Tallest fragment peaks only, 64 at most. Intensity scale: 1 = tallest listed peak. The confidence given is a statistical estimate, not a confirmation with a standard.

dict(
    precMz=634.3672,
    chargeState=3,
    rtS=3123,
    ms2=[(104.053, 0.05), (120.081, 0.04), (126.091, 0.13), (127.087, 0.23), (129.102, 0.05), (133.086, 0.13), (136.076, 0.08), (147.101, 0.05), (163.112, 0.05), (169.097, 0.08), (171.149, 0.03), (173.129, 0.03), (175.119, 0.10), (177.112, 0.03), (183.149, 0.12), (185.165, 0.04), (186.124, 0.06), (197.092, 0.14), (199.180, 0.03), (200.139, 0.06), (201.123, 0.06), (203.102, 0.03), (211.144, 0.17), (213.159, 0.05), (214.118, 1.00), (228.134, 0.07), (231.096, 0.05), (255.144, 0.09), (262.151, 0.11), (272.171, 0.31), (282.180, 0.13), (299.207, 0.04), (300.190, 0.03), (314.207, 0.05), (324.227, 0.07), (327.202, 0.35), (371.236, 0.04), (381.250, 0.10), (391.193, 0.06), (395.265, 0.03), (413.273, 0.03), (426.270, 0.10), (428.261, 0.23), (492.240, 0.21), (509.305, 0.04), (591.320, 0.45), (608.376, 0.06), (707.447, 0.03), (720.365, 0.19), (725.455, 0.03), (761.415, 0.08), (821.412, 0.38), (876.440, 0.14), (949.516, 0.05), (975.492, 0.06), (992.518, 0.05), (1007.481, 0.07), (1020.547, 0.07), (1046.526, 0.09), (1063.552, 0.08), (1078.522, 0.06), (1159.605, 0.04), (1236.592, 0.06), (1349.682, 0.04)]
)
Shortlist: {"VNLVVSLLAK[+43.0058]TEYGVPR": "90%"}
Calculated mass: 1900.0782 Da | Share of listed intensity explained: 65% | Bonds covered: 13 of 16 | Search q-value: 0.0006 | Residues whose order the peaks leave open: V1-N2, V5-L7
Labelled peaks:
- 214.118: b2
- 591.320: y5
- 821.412: y7
- 327.202: b3
- 272.171: y2
- 428.261: y4
- 720.365: y6
- 197.092: b2-NH3
- 282.180: internal-VSL-H2O
- 175.119: y1
- 426.270: b4
- 255.144: y2-NH3
- 1046.526: y9-NH3
- 136.076: Y immonium
- 1063.552: y9
- 228.134: internal-NL
- 186.124: y3^2
- 201.123: internal-SL
- 975.492: y8-NH3
- 200.139: internal-NL-CO
- 314.207: internal-SLL
- 213.159: internal-LV
- 992.518: y8
- 231.096: internal-TE
- 185.165: internal-LV-CO
- 299.207: a3
- 1159.605: y10-NH3
- 371.236: y3
- 300.190: internal-VSL
- 707.447: b7-H2O
- 173.129: internal-SL-CO
- 725.455: b7
- 413.273: internal-VSLL
- 203.102: internal-TE-CO

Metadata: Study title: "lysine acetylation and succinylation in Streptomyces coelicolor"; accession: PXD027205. Sample source (organism): Streptomyces coelicolor. The study maps lysine acetylation and succinylation in Streptomyces coelicolor and tests how deleting the sirtuin-type deacylases CobB1 and CobB2 changes them. Wild type was profiled for the acetylome, and wild type, ∆SccobB1 and ∆SccobB2 were quantified in three biological replicates after antibody enrichment of acetylated or succinylated peptides. Experimental condition: strain: M145; material: mycelium cells; medium: TSB with 50 mM glucose; time: log phase, 2 days. The proteins had been digested by trypsin. Spectra from Q Exactive HF-X, fragmentation method HCD.